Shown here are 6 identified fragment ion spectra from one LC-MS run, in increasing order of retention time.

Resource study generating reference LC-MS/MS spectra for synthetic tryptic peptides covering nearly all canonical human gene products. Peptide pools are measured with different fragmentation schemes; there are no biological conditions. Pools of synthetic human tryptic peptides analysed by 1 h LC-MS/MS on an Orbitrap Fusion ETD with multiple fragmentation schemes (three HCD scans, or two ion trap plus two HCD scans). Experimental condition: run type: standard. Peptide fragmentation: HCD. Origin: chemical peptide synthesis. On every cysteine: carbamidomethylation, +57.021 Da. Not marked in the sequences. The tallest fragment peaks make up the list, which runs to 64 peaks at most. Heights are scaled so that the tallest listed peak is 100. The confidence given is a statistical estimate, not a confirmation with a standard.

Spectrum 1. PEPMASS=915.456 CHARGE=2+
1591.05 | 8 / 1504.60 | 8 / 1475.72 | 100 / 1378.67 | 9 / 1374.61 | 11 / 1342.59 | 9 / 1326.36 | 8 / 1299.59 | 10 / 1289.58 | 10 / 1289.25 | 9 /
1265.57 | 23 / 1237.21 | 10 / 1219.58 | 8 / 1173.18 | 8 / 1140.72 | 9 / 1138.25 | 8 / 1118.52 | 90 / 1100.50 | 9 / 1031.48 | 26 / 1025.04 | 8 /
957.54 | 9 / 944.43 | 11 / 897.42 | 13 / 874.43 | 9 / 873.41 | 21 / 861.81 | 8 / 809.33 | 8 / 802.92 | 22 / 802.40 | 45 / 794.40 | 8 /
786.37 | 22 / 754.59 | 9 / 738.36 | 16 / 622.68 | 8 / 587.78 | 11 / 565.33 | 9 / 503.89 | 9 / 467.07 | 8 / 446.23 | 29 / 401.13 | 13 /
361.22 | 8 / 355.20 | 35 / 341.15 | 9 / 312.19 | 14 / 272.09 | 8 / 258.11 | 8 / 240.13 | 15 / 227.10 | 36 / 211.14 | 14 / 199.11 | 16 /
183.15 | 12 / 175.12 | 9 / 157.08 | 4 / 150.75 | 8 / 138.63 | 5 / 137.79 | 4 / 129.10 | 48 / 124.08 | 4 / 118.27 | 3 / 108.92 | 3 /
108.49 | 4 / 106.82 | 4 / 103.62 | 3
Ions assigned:
1475.72,y14
1118.52,y11
802.40,y15++
227.10,b2
355.20,b3
446.23,y4
1031.48,y10
1265.57,y12
786.37,y7
873.41,y8
199.11,a2
738.36,y14++
211.14,int(PL)
183.15,int(PL-CO)
944.43,y9
565.33,b5
1100.50,y11-H2O
175.12,y1
1378.67,y13
Leading candidate: PEKPLFSSASPQDSSPR (secure)
Modified residues: none
Molecular formula: C79H124N22O28
Residues whose order the peaks leave open: P1-E2, P11-D13, S14-P16

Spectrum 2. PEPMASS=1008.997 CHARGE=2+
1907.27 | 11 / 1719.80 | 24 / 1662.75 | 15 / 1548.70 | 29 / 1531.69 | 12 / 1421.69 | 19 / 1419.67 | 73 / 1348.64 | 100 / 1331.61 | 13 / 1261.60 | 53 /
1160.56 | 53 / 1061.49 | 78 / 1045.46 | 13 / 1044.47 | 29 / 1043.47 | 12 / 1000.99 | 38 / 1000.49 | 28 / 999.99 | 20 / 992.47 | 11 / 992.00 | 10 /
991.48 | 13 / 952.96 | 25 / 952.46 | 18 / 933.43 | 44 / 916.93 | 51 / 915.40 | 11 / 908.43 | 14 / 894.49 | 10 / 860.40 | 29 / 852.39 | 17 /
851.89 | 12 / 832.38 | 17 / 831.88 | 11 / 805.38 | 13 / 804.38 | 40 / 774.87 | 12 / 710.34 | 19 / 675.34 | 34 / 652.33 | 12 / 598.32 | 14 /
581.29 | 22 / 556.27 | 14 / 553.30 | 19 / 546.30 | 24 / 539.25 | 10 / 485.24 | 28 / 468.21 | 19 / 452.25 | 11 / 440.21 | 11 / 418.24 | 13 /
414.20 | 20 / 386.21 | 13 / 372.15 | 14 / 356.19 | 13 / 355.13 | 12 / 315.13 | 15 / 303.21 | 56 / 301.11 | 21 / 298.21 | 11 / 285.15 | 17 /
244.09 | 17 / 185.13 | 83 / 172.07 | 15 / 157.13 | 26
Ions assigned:
1348.64,y11
185.13,b2
1061.49,y8
1419.67,y12
303.21,y2
1160.56,y9
1261.60,y10
916.93,y16++
933.43,y7
804.38,y6
1000.99,prec-NH3++ isotope
675.34,y5
860.40,y15++
1044.47,y8-NH3
1548.70,y13
1000.49,prec-NH3++
157.13,a2
952.96,y17++ isotope
546.30,y4
1719.80,y15
581.29,b6-NH3
301.11,int(GNE)
999.99,prec-H2O++
414.20,int(LGNE)
710.34,y12++
952.46,y17++
244.09,int(NE)
852.39,y15-NH3++ isotope
285.15,int(LGN)
832.38,y14++ isotope
172.07,int(GN)
1662.75,y14
315.13,int(NEA)
372.15,int(GNEA)
598.32,b6
908.43,y16-NH3++
356.19,int(ALGN)
1331.61,y11-NH3
418.24,y3
652.33,b7-NH3
774.87,y13++
1531.69,y13-NH3
851.89,y15-NH3++
1043.47,y8-H2O
452.25,b5-NH3
298.21,b3
831.88,y14++
Leading candidate: IALGNEASTVQEEEQDRK (secure)
Modified residues: none
Molecular formula: C82H137N25O34
Residues whose order the peaks leave open: R17-K18

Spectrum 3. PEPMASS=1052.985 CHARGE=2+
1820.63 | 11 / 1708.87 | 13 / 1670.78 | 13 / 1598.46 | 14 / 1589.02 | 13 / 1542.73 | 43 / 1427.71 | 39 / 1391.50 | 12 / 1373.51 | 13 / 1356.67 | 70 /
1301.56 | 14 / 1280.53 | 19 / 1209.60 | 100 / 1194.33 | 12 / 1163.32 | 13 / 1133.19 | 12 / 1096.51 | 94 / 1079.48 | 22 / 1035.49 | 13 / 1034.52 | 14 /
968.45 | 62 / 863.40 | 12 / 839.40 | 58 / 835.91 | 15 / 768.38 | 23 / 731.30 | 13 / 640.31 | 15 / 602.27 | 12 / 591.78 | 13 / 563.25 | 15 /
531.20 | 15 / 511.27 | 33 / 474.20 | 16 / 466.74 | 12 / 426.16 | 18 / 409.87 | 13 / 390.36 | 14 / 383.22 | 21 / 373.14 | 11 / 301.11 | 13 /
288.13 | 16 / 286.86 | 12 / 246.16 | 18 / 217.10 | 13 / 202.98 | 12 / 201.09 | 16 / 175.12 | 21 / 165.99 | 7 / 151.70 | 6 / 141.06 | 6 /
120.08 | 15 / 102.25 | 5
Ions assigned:
1209.60,y10
1096.51,y9
1356.67,y11
968.45,y8
839.40,y7
1542.73,y13
1427.71,y12
511.27,y4
768.38,y6
1079.48,y9-NH3
383.22,y3
175.12,y1
246.16,y2
201.09,int(AE)
288.13,b3-H2O
640.31,y5
835.91,y14++
120.08,imm(F)
563.25,b5
1670.78,y14
217.10,b2-H2O
731.30,b7-H2O
373.14,int(EQD)
Leading candidate: FSAEQDAFLQEAQEQHAR (secure)
Modified residues: none
Molecular formula: C90H133N27O32
Residues whose order the peaks leave open: F1-E4

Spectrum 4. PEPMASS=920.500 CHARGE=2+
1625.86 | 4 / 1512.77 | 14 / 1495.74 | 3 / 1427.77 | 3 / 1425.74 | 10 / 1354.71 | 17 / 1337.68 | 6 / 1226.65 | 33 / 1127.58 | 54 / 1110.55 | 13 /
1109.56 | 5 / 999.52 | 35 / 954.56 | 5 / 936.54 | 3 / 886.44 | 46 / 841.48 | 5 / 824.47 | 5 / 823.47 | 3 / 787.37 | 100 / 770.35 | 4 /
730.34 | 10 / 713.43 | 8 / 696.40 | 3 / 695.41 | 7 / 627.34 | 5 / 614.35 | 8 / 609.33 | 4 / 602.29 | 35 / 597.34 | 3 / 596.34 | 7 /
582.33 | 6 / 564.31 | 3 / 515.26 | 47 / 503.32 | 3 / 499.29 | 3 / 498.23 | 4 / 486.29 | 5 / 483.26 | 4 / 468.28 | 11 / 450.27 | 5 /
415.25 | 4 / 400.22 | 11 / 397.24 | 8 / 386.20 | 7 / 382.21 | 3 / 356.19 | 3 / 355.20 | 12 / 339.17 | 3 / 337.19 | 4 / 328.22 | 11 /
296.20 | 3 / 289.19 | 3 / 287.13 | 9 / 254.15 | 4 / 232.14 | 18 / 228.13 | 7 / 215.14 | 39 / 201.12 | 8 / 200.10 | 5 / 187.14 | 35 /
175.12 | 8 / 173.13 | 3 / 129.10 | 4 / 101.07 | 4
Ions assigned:
787.37,y8
1127.58,y11
515.26,y5
886.44,y9
215.14,b2
999.52,y10
187.14,a2
602.29,y6
1226.65,y12
232.14,y2
1354.71,y13
1512.77,y15
1110.55,y11-NH3
328.22,b3
468.28,b5-H2O
400.22,int(LSAQ)
730.34,y7
1425.74,y14
287.13,int(SAQ)
201.12,int(LS)
614.35,b6
175.12,y1
397.24,b4-H2O
695.41,b7-H2O
596.34,b6-H2O
228.13,int(QV)
386.20,int(SAQV)
1337.68,y13-NH3
954.56,b9
200.10,int(AQ)
486.29,b5
841.48,b8
1109.56,y11-H2O
1625.86,y16
101.07,imm(Q)
498.23,y5-NH3
415.25,b4
823.47,b8-H2O
696.40,b7-NH3
1495.74,y15-NH3
356.19,int(QVQ)
173.13,int(LS-CO)
Leading candidate: TILSAQVQLVGQSPGEGR (secure)
Modified residues: none
Molecular formula: C78H134N24O27
Residues whose order the peaks leave open: T1-I2, P14-E16

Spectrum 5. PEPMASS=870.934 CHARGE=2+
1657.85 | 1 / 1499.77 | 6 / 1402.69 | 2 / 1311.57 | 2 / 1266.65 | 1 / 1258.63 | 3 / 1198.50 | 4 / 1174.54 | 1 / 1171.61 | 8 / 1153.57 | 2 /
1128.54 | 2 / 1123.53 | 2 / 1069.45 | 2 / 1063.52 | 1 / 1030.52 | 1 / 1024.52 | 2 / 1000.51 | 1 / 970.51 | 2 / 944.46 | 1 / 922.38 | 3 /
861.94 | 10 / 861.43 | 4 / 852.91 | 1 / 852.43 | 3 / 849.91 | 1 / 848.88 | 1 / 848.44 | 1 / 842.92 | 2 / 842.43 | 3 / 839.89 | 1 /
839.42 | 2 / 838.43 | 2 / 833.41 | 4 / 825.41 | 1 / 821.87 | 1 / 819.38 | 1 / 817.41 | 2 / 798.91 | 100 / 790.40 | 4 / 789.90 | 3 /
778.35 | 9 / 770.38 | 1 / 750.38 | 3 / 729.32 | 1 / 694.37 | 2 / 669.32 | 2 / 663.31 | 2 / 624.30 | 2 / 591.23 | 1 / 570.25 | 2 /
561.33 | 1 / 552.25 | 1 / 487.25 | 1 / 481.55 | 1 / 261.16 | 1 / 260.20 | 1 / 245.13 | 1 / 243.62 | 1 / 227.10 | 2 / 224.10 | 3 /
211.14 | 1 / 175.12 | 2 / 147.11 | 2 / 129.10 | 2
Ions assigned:
798.91,y15++
861.94,prec-H2O++
1171.61,y10
1499.77,y14
790.40,y15-NH3++
833.41,y7
224.10,b3-H2O
1258.63,y11
789.90,y15-H2O++
750.38,y14++
842.43,y16++
147.11,y1
1402.69,y13
570.25,b7
129.10,y1-H2O
663.31,y5
944.46,y8-NH3
260.20,y2
552.25,b7-H2O
211.14,int(PL)
Leading candidate: GSPPGSSPLQGLENCLK (secure)
Modified residues: only the fixed ones
Molecular formula: C73H121N21O26S
Residues whose order the peaks leave open: G5-S6, P8-Q10, G11-L12, E13-C15

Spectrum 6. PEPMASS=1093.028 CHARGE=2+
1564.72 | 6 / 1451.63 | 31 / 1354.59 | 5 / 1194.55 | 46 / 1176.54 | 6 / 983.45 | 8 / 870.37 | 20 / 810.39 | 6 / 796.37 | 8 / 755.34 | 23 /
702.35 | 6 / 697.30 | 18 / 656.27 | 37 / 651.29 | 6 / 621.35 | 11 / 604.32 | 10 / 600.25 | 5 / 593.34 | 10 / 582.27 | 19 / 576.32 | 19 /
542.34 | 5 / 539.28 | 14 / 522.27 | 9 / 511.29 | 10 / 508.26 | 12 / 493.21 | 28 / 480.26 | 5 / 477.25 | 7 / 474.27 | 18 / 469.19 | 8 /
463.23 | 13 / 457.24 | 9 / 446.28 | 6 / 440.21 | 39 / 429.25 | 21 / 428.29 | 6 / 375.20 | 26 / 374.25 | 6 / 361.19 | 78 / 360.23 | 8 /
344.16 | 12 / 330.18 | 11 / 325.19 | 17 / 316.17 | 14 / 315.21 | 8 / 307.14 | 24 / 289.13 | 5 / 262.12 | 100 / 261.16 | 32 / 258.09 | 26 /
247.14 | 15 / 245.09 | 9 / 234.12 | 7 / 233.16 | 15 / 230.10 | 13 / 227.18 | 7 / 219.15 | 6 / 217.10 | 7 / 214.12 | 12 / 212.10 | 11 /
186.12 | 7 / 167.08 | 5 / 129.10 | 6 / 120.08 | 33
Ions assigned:
262.12,b2
361.19,b3
1194.55,y10
440.21,int(PNLD)
656.27,y5
120.08,imm(F)
261.16,int(FL)
1451.63,y12
493.21,y4
258.09,int(PC)
307.14,y2
755.34,y6
870.37,y7
582.27,int(PCPNL)
474.27,int(NVFL)
697.30,int(PCPNLD)
325.19,int(PNL)
247.14,int(VF)
233.16,int(FL-CO)
539.28,int(PNLDV)
230.10,int(PC-CO)
344.16,b3-NH3
508.26,b4
214.12,int(NV)
621.35,b5
212.10,int(PN)
604.32,b5-NH3
245.09,b2-NH3
469.19,int(PCPN)
983.45,y8
360.23,int(VFL)
227.18,int(LL)
234.12,a2
186.12,int(NV-CO)
1176.54,y10-H2O
129.10,y1-H2O
219.15,int(VF-CO)
374.25,int(FLL)
1564.72,y13
480.26,a4
289.13,y2-H2O
1354.59,y11
Leading candidate: FNVFLLPCPNLDVYGECK (secure)
Modified residues: only the fixed ones
Molecular formula: C100H149N23O28S2
Residues whose order the peaks leave open: F1-N2, P9-N10, G15-E16, C17-K18